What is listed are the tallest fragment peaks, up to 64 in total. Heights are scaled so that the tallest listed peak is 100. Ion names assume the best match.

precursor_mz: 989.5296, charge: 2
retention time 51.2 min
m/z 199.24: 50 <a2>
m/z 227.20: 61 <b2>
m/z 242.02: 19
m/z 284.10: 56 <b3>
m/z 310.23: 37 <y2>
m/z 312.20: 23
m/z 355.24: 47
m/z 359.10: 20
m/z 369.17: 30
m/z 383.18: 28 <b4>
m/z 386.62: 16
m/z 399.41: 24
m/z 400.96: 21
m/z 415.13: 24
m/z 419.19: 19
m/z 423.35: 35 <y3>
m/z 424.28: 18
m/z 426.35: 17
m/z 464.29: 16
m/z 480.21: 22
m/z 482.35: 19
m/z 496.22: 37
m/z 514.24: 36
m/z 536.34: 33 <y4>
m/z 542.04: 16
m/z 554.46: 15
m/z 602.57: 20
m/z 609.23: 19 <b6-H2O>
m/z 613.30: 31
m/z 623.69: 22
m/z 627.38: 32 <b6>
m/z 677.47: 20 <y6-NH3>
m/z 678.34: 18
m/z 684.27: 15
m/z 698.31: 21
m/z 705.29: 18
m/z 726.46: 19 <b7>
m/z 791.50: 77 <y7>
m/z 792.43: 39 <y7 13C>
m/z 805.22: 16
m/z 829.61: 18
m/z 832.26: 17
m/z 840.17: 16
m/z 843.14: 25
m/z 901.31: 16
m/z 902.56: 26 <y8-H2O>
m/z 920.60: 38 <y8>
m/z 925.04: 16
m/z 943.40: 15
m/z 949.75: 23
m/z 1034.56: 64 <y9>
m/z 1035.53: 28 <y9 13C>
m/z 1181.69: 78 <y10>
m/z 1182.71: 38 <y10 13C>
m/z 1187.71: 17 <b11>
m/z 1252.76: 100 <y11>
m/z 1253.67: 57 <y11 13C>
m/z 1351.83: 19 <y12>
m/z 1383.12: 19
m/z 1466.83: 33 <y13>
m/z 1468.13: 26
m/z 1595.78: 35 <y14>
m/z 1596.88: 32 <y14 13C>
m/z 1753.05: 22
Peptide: LLGVEDVAFNQ(+0.98)PASILYK (75%) / LLGVEDVAFN(+0.98)QPASILYK (20%)
Protein's organism: Ruminiclostridium cellulolyticum

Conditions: Recorded for this sample: organism: Ruminiclostridium cellulolyticum + Desulfovibrio vulgaris + Methanospirillum hungatei + Methanosaeta concilii; strain: H10 + Hildenborough + JF-1 + GP6; material: cells (quad-culture cell pellet); medium: modified VM medium with 10 g/L cellulose. Enzyme: trypsin. The spectra come from LTQ Orbitrap Elite, and fragmentation was by HCD. Fragments were measured at unit resolution, so match them within 0.5 m/z.